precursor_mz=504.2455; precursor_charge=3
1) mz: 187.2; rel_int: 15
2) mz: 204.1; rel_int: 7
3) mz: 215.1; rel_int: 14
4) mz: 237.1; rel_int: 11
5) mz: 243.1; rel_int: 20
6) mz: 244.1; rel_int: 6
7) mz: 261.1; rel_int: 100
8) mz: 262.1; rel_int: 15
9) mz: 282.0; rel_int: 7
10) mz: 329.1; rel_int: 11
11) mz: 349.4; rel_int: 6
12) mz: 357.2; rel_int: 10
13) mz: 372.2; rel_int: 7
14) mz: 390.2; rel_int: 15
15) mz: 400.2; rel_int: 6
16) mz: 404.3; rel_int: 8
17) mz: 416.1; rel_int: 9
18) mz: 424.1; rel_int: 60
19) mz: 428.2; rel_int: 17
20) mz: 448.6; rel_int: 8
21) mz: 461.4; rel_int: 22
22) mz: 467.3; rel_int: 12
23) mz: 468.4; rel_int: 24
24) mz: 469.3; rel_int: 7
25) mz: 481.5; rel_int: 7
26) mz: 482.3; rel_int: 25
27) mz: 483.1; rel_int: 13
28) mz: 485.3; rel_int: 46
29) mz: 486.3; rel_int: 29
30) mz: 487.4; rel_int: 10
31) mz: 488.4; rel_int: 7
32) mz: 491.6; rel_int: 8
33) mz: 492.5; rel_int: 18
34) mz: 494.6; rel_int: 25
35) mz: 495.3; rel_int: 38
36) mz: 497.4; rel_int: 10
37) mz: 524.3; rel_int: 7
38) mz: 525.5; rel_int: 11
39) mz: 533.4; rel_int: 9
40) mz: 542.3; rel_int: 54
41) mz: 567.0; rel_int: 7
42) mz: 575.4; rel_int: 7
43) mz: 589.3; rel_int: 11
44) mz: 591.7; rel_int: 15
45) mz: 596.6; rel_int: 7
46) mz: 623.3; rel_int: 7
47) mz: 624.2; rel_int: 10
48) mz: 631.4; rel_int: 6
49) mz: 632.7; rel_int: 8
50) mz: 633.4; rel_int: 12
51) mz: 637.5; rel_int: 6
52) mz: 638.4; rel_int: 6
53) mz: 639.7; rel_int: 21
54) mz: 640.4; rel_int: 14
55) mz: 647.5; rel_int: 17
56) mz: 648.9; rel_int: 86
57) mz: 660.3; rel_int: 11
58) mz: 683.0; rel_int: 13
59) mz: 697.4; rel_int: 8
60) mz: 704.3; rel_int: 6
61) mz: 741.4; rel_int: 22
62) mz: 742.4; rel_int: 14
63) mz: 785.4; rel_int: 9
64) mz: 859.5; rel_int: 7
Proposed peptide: DVNVFEM(+15.99)AQSQVK (99%)
Molecular formula: C64H103N17O23S
Theoretical neutral mass: 1509.7133 Da
Explained intensity: 30%
Backbone bonds with an ion: 10 of 12
Taxon: Clostridioides difficile
Precursor neutral mass: 1509.715 Da
Labelled peaks:
1) mz: 187.2; rel_int: 15; ann: a2
2) mz: 204.1; rel_int: 7; ann: ?
3) mz: 215.1; rel_int: 14; ann: b2
4) mz: 237.1; rel_int: 11; ann: ?
5) mz: 243.1; rel_int: 20; ann: ?
6) mz: 244.1; rel_int: 6; ann: ?
7) mz: 261.1; rel_int: 100; ann: ?
8) mz: 262.1; rel_int: 15; ann: ?
9) mz: 282.0; rel_int: 7; ann: ?
10) mz: 329.1; rel_int: 11; ann: b3
11) mz: 349.4; rel_int: 6; ann: ?
12) mz: 357.2; rel_int: 10; ann: y3-NH3
13) mz: 372.2; rel_int: 7; ann: ?
14) mz: 390.2; rel_int: 15; ann: ?
15) mz: 400.2; rel_int: 6; ann: a4
16) mz: 404.3; rel_int: 8; ann: y7++
17) mz: 416.1; rel_int: 9; ann: ?
18) mz: 424.1; rel_int: 60; ann: ?
19) mz: 428.2; rel_int: 17; ann: b4
20) mz: 448.6; rel_int: 8; ann: ?
21) mz: 461.4; rel_int: 22; ann: y4
22) mz: 467.3; rel_int: 12; ann: ?
23) mz: 468.4; rel_int: 24; ann: ?
24) mz: 469.3; rel_int: 7; ann: ?
25) mz: 481.5; rel_int: 7; ann: ?
26) mz: 482.3; rel_int: 25; ann: ?
27) mz: 483.1; rel_int: 13; ann: ?
28) mz: 485.3; rel_int: 46; ann: ?
29) mz: 486.3; rel_int: 29; ann: ?
30) mz: 487.4; rel_int: 10; ann: ?
31) mz: 488.4; rel_int: 7; ann: ?
32) mz: 491.6; rel_int: 8; ann: ?
33) mz: 492.5; rel_int: 18; ann: ?
34) mz: 494.6; rel_int: 25; ann: ?
35) mz: 495.3; rel_int: 38; ann: ?
36) mz: 497.4; rel_int: 10; ann: ?
37) mz: 524.3; rel_int: 7; ann: ?
38) mz: 525.5; rel_int: 11; ann: ?
39) mz: 533.4; rel_int: 9; ann: ?
40) mz: 542.3; rel_int: 54; ann: y9++
41) mz: 567.0; rel_int: 7; ann: ?
42) mz: 575.4; rel_int: 7; ann: b5
43) mz: 589.3; rel_int: 11; ann: y5
44) mz: 591.7; rel_int: 15; ann: y10++
45) mz: 596.6; rel_int: 7; ann: ?
46) mz: 623.3; rel_int: 7; ann: ?
47) mz: 624.2; rel_int: 10; ann: ?
48) mz: 631.4; rel_int: 6; ann: ?
49) mz: 632.7; rel_int: 8; ann: ?
50) mz: 633.4; rel_int: 12; ann: b11++
51) mz: 637.5; rel_int: 6; ann: ?
52) mz: 638.4; rel_int: 6; ann: ?
53) mz: 639.7; rel_int: 21; ann: ?
54) mz: 640.4; rel_int: 14; ann: ?
55) mz: 647.5; rel_int: 17; ann: ?
56) mz: 648.9; rel_int: 86; ann: y11++
57) mz: 660.3; rel_int: 11; ann: y6
58) mz: 683.0; rel_int: 13; ann: b12++
59) mz: 697.4; rel_int: 8; ann: ?
60) mz: 704.3; rel_int: 6; ann: b6
61) mz: 741.4; rel_int: 22; ann: ?
62) mz: 742.4; rel_int: 14; ann: ?
63) mz: 785.4; rel_int: 9; ann: ?
64) mz: 859.5; rel_int: 7; ann: ?

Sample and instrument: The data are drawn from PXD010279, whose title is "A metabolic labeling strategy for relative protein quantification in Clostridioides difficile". The sample originates from Clostridioides difficile 630. Recorded for this sample: strain: 630Δerm; material: cells; extract: cytosolic protein fraction; medium: brain heart infusion (BHI) complex medium; time: late exponential phase; internal standard: 15N-labelled cells grown on 15N-CDCM. The digesting enzyme was trypsin. How were the spectra acquired? On LTQ Orbitrap Velos, using CID. Fragment m/z values are accurate only to about 0.5.